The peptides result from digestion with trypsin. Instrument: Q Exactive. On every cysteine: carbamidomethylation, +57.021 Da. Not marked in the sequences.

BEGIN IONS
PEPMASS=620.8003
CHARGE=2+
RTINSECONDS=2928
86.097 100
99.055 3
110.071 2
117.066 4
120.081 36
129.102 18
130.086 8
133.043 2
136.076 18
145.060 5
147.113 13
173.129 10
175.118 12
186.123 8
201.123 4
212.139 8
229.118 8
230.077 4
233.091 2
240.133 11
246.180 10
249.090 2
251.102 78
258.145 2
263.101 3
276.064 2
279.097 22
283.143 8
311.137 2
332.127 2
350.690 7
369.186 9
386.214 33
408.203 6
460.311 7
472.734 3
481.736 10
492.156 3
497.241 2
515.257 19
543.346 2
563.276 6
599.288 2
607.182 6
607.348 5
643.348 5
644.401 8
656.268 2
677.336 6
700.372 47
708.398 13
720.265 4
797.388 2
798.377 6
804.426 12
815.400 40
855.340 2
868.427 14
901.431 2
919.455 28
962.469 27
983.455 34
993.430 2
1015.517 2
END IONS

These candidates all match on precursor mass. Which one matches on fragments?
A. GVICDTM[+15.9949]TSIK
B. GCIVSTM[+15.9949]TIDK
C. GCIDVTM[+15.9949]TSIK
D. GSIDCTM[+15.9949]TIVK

Final answer: D, GSIDCTM[+15.9949]TIVK. Ion types: b and y; matched: 1 for A, 1 for B, 1 for C and 9 for D.

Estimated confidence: high
Fragment annotation: 147.11 = y1; 246.18 = y2; 460.31 = y4; 607.35 = y5; 708.40 = y6; 868.43 = y7; 983.46 = y8; 145.06 = b2; 258.15 = b3; 129.10 = y1-H2O; 130.09 = y1-NH3; 543.35 = y5-CH4SO; 644.40 = y6-CH4SO; 804.43 = y7-CH4SO; 919.46 = y8-CH4SO; 240.13 = b3-H2O; 117.07 = a2; 86.10 = Imm-L/I; 133.04 = Imm-C(cam)